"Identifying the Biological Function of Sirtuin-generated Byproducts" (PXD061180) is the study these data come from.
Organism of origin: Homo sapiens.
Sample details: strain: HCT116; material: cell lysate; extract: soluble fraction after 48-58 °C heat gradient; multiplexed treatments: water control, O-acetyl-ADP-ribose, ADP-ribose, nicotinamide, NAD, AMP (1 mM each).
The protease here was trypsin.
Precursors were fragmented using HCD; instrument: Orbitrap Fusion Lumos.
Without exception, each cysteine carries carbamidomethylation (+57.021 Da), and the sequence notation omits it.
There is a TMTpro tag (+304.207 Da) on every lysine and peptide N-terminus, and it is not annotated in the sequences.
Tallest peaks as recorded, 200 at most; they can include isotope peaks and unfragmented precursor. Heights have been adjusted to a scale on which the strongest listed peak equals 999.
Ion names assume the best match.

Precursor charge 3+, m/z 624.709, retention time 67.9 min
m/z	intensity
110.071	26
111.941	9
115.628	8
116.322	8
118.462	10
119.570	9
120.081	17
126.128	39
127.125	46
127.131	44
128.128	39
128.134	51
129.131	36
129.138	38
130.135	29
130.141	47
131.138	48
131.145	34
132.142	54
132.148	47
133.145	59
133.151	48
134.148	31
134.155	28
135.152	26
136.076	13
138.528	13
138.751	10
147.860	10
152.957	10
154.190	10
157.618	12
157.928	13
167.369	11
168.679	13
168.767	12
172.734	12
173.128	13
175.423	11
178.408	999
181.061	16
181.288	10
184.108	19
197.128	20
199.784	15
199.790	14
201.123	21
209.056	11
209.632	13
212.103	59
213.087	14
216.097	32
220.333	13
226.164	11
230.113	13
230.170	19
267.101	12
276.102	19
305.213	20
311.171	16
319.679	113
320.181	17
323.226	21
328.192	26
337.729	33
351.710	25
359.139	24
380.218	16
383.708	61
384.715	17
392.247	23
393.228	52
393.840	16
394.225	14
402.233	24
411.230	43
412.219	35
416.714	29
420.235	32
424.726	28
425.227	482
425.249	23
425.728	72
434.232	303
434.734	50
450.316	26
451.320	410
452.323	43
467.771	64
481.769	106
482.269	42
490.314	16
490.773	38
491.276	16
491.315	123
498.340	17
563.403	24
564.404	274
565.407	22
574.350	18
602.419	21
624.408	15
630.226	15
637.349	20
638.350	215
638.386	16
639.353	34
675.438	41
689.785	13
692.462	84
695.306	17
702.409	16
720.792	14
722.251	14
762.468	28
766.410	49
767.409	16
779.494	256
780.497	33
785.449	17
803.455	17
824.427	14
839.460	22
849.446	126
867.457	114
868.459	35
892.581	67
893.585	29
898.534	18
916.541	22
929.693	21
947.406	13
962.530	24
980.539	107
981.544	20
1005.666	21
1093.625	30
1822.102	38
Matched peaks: 126.128 -> reporter | 127.125 -> reporter | 127.131 -> reporter | 128.128 -> reporter | 128.134 -> reporter | 129.131 -> reporter | 129.138 -> reporter | 130.135 -> reporter | 130.141 -> reporter | 131.138 -> reporter | 131.145 -> reporter | 132.142 -> reporter | 132.148 -> reporter | 133.145 -> reporter | 133.151 -> reporter | 134.148 -> reporter | 134.155 -> reporter | 135.152 -> reporter | 226.164 -> y(1)++ | 305.213 -> whole tag | 392.247 -> b(1) | 451.320 -> y(1) | 452.323 -> y(1) isotope | 491.315 -> b(2) | 564.404 -> y(2) | 565.407 -> y(2) isotope | 574.350 -> b(3)-CH4SO | 638.350 -> b(3) | 639.353 -> b(3) isotope | 675.438 -> y(3)-NH3 | 692.462 -> y(3) | 702.409 -> b(4)-CH4SO | 762.468 -> y(4)-NH3 | 766.410 -> b(4) | 767.409 -> b(4) isotope | 779.494 -> y(4) | 780.497 -> y(4) isotope | 803.455 -> b(5)-CH4SO | 839.460 -> a(5) | 849.446 -> b(5)-H2O | 867.457 -> b(5) | 868.459 -> b(5) isotope | 892.581 -> y(5) | 893.585 -> y(5) isotope | 916.541 -> b(6)-CH4SO | 962.530 -> b(6)-H2O | 980.539 -> b(6) | 981.544 -> b(6) isotope | 1005.666 -> y(6) | 1093.625 -> b(7)
Call: SVM[Oxidation]QTLLSQLK
Confidence: confident, 99%
Modifications: oxidation on M3 | Share of listed intensity explained: 45% | Cleavages seen: 10 of 10 | Protein match: Fanconi anemia group I protein (FANCI, Q9NVI1) | Residues: 622-632 | Species: Homo sapiens | Neutral mass: 1871.105 Da | Cleavage: one end was not made by the enzyme